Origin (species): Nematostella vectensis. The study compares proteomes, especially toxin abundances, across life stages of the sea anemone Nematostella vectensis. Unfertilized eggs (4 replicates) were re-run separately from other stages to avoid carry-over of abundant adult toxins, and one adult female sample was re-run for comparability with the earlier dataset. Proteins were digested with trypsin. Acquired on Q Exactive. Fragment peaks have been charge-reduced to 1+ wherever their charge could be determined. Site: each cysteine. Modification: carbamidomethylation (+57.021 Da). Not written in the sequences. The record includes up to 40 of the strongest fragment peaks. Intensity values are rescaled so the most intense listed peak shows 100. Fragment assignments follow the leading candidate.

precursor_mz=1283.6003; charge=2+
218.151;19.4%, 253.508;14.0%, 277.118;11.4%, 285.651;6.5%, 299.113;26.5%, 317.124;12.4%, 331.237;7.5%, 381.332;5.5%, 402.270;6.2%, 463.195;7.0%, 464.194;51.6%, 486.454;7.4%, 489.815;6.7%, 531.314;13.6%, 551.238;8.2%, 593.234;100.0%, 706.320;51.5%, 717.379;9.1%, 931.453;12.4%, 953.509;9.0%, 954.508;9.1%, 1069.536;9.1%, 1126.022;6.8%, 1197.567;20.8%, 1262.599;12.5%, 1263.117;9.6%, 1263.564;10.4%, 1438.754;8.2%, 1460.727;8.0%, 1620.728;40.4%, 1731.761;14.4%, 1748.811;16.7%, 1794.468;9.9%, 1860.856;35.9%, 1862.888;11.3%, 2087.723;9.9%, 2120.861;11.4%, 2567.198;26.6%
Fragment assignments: 218.15 y2, 277.12 int. FE, 299.11 b2-18, 317.12 b2, 331.24 y3, 402.27 y4, 463.20 int. WFE, 464.19 b3, 531.31 y5, 593.23 b4, 706.32 b5, 717.38 y7, 953.51 y9, 954.51 y9 iso1, 1197.57 y11, 1860.86 y16
Candidates, best first:
1) (+43.01)-SWFEILQCYVEDHVADEALAK	good
PTMs: carbamylation on the N-terminus | Molecular formula: C115H168N28O37S | Precursor error: +0.6 ppm | Explained intensity: 60% | Bond coverage: 11 of 20 | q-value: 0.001 | Source protein: Asparagine synthetase [glutamine-hydrolyzing] (NEMVEDRAFT_v1g163815, A7RXD3) | Position in protein: 479-499 | Taxon: Nematostella vectensis | Order taken from the database: S1-W2, L6-V10, E11-D12, H13-V14, A15-D16, A20-K21